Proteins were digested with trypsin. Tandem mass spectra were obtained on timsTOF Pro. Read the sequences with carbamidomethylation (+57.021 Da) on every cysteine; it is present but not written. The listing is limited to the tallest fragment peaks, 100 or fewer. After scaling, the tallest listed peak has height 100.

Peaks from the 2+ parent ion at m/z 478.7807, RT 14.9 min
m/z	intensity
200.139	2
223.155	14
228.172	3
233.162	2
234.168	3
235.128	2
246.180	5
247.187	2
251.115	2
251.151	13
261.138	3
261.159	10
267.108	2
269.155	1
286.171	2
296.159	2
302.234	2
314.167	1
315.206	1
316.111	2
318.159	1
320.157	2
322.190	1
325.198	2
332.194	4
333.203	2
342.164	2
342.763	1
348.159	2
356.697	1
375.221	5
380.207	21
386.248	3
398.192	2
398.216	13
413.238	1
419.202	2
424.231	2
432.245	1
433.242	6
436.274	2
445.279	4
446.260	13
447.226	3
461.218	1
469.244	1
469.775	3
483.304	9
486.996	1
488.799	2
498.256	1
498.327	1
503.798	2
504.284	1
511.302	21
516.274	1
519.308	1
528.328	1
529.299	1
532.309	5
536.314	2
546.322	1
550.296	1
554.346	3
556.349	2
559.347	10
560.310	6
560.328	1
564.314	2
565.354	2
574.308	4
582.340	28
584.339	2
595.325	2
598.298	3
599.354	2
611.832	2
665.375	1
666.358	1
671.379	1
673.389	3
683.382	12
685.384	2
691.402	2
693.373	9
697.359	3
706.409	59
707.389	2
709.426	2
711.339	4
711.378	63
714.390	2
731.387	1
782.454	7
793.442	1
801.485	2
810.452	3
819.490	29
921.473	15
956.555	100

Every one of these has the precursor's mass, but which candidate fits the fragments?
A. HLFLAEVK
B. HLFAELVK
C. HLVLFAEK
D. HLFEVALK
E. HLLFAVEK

Answer A: HLFLAEVK.

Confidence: 99%
Fragment annotation:
m/z 223.155: a2
m/z 228.172: y2-H2O
m/z 233.162: internal LF-CO
m/z 246.180: y2
m/z 251.151: b2
m/z 261.159: internal LF
m/z 296.159: internal LAE-H2O
m/z 314.167: internal LAE
m/z 332.194: internal FLA
m/z 375.221: y3
m/z 380.207: b3-H2O
m/z 398.216: b3
m/z 413.238: internal LAEV
m/z 445.279: internal LFLA
m/z 446.260: y4
m/z 469.775: precursor-H2O++
m/z 483.304: a4
m/z 511.302: b4
m/z 554.346: a5
m/z 559.347: y5
m/z 582.340: b5
m/z 683.382: a6
m/z 693.373: b6-H2O
m/z 706.409: y6
m/z 711.378: b6
m/z 782.454: a7
m/z 801.485: y7-H2O
m/z 810.452: b7
m/z 819.490: y7
m/z 956.555: precursor